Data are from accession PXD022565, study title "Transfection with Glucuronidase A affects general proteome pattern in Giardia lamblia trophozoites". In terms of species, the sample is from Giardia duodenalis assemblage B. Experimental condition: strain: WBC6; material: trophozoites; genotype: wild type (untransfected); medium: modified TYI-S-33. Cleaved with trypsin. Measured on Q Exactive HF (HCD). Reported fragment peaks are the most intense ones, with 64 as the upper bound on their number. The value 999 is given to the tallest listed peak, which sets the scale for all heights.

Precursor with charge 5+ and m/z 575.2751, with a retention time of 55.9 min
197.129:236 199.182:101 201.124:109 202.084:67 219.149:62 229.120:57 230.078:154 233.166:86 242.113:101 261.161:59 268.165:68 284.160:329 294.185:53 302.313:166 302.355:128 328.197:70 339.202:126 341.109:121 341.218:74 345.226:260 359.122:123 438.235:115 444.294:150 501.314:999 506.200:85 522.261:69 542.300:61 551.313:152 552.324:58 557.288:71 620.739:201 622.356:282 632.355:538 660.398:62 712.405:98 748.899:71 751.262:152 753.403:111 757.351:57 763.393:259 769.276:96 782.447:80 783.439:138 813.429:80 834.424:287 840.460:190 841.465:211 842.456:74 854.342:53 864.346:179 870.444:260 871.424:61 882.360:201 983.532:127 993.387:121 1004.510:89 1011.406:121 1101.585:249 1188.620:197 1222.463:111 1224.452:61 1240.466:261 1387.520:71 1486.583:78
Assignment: EGGPHC[+57.0215]MLEGGDFIP[+15.9949]ASPGLAMMGVGLR
ID confidence: moderate, 65%
Other candidates: EGGPHC[+57.0215]MLEGGDFIPASP[+15.9949]GLAMMGVGLR (very low, 25%)
Protein's organism: Giardia duodenalis
Observed mass: 2871.339 Da
Peak identities (first sequence):
mz,ion
501.314,y5
632.355,y6
834.424,y8
1240.466,b12
345.226,y3
763.393,y7
1101.585,y11
620.739,b12 2+
882.360,b8
1188.620,y12
864.346,b8-H2O
230.078,internal GGD
751.262,b7-H2O
444.294,y4
339.202,internal PGLA
359.122,internal EGGD
993.387,b9-H2O
1011.406,b9
1222.463,b12-H2O
242.113,internal SPG
769.276,b7
233.166,internal FI-CO
506.200,b9 2+
1387.520,b13
328.197,y3-NH3
268.165,internal PGL
261.161,internal FI